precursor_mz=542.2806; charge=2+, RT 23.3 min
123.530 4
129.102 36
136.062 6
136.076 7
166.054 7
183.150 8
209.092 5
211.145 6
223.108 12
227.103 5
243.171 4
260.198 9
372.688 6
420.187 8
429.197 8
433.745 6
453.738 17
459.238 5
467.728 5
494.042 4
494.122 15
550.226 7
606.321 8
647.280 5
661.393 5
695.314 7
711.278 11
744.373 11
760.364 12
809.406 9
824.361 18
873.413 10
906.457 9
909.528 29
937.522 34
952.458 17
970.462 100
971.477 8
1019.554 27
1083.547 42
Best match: LPEHM[Oxidation]AEKL (prob. 99%)
Error: +3.3 ppm; Explained intensity: 49%; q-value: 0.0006; Protein: Transmembrane protein 201 (TMEM201, Q5SNT2); Location: 278-286; Protein's organism: Homo sapiens; Neutral mass: 1082.547 Da; Residues the ladder does not order: H4-A6
Fragment ions:
| m/z | ion |
|---|---|
| 260.198 | y2 |
| 744.373 | y6 |
| 372.688 | y6^2+ |
| 873.413 | y7 |
| 970.462 | y8 |
| 211.145 | b2 |
| 695.314 | b6 |
| 824.361 | b7 |
| 952.458 | b8 |
| 243.171 | y2-NH3 |
| 459.238 | b4-H2O |
| 760.364 | b7-CH4SO |
| 467.728 | b8-H2O^2+ |
| 183.150 | a2 |
| 1083.547 | precursor |
| 711.278 | internal PEHM[Oxidation]AE |

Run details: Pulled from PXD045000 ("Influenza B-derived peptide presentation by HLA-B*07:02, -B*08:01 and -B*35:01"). The sample was sourced from Homo sapiens. Recorded for this sample: strain: C1R.B*35:01; material: B-lymphoblastoid cells; genotype: transfected with HLA-B*35:01; treatment: uninfected; extract: HLA class I peptides immunopurified with W6/32 antibody; fraction: pool 5. Enzyme field: none; sample not digested. Instrument for these spectra: Q Exactive.